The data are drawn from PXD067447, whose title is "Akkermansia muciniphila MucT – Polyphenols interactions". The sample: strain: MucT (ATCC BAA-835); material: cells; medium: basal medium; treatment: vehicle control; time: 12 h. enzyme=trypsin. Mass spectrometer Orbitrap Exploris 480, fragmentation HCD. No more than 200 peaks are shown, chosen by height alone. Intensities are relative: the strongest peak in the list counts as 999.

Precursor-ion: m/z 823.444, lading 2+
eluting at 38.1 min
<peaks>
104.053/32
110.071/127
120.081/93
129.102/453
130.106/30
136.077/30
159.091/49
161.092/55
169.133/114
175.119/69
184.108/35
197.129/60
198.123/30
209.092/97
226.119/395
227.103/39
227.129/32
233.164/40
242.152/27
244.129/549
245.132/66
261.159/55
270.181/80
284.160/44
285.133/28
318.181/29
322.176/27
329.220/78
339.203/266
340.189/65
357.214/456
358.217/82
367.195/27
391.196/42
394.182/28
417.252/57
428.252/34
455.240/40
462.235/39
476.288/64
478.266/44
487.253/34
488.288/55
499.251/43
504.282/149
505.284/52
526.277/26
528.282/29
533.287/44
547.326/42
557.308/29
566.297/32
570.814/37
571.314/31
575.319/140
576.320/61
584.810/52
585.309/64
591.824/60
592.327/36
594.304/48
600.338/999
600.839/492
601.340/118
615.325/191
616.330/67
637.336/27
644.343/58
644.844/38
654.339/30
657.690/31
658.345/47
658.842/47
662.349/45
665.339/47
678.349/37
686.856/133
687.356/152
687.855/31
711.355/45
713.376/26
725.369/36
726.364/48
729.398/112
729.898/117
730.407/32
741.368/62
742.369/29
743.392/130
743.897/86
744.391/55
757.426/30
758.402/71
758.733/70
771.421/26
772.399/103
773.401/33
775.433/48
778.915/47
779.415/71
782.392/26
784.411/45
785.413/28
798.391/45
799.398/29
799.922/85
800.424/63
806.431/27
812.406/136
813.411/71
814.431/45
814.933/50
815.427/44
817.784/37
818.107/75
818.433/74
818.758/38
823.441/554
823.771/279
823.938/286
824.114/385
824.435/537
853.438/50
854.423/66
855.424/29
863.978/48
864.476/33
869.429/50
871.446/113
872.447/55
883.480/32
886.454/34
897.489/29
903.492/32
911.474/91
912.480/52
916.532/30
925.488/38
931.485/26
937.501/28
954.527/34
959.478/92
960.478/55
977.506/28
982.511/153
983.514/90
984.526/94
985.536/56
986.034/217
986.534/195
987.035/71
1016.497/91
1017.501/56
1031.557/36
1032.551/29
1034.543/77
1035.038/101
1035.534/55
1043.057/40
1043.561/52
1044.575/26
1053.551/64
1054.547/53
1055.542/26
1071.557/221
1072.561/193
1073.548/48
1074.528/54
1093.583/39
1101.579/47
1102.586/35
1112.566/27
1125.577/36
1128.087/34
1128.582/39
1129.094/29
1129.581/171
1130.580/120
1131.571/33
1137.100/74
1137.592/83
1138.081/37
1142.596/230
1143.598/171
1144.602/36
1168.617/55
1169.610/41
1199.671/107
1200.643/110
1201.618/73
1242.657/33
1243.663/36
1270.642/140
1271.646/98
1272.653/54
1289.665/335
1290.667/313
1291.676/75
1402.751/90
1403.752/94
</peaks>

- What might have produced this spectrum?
  DKIFASIQQHFGIAA (prob. 99%)

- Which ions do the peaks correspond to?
  161.092	y2
478.266	y5
615.325	y6
871.446	y8
984.526	y9
1071.557	y10
1142.596	y11
1289.665	y12
1402.751	y13
244.129	b2
357.214	b3
504.282	b4
575.319	b5
662.349	b6
775.433	b7
903.492	b8
1031.557	b9
1168.617	b10
584.810	b10^2
658.345	b11^2
686.856	b12^2
778.915	b14^2
726.364	y7-17
854.423	y8-17
1053.551	y10-18
1125.577	y11-17
226.119	b2-18
227.103	b2-17
339.203	b3-18
340.189	b3-17
487.253	b4-17
557.308	b5-18
644.343	b6-18
757.426	b7-18
758.402	b7-17
329.220	a3
476.288	a4
547.326	a5
814.431	parent-18^2
814.933	parent-17^2
823.441	parent^2
233.164	IF-28 internal
242.152	IQ internal
261.159	IF internal
285.133	HF internal
318.181	FGI internal
394.182	QQH internal
455.240	HFGI internal
110.071	Imm-H
120.081	Imm-F
245.132	b2+i
358.217	b3+i
505.284	b4+i
576.320	b5+i
585.309	b10^2+i
616.330	y6+i
658.842	b11^2+i
687.356	b12^2+i
687.855	b12^2+2i
779.415	b14^2+i
823.938	parent^2+i
824.435	parent^2+2i
855.424	y8-17+i
872.447	y8+i
985.536	y9+i
1054.547	y10-18+i
1055.542	y10-18+2i
1072.561	y10+i
1143.598	y11+i
1144.602	y11+2i
1290.667	y12+i
1291.676	y12+2i
1403.752	y13+i

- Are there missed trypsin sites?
  The chain stayed uncut after K2, which makes 1.

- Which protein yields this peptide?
  Uncharacterized protein (Amuc_1188, B2URC8), residues 60 to 74.

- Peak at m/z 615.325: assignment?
  m/z 615.325 is labelled y6, which refers to the last 6 residues (HFGIAA), charge 1+.